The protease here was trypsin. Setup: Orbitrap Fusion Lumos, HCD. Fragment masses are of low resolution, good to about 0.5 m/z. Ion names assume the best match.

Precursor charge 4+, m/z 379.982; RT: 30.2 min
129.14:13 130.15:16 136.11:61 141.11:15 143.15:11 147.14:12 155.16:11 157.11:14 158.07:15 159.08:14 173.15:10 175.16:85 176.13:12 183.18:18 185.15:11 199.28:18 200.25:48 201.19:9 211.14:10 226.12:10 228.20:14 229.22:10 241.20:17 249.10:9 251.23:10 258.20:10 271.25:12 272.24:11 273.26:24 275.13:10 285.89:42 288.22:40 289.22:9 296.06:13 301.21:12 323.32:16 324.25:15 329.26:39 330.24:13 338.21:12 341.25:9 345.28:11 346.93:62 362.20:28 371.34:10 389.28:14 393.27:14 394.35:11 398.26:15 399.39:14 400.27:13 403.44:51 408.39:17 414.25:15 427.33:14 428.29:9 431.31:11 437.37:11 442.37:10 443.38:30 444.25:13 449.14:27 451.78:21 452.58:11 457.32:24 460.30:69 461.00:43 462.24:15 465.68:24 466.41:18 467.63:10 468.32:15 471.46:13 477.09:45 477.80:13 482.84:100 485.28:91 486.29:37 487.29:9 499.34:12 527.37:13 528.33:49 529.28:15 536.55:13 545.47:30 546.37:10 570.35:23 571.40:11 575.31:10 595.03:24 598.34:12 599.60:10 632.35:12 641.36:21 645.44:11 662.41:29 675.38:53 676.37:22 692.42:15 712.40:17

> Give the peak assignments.
155.16 b2-H2O | 173.15 b2 | 175.16 y1 | 288.22 y2 | 301.21 a3 | 329.26 b3 | 346.93 y5^2+ | 403.44 y6^2+ | 460.30 y7^2+ | 468.32 b5-NH3 | 482.84 y12^3+ | 485.28 b5 | 486.29 b5 isotope | 528.33 b10-H2O^2+ or y4-NH3 | 545.47 y4 or y9^2+ | 595.03 y10^2+ | 598.34 b6 | 692.42 y5 | 712.40 b7

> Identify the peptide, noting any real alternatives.
#1 ATRVGINIFTRLR (near certain, 99%)

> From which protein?
Avidin (AVD, P02701, Gallus gallus), residues 136 to 148.

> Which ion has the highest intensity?
The peak at m/z 482.84 is the ion y12^3+, which here means the last 12 residues (TRVGINIFTRLR), charge 3+.

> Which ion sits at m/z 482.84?
Ion: y12^3+. m/z: 482.84. Corresponds to the last 12 residues (TRVGINIFTRLR), charge 3+.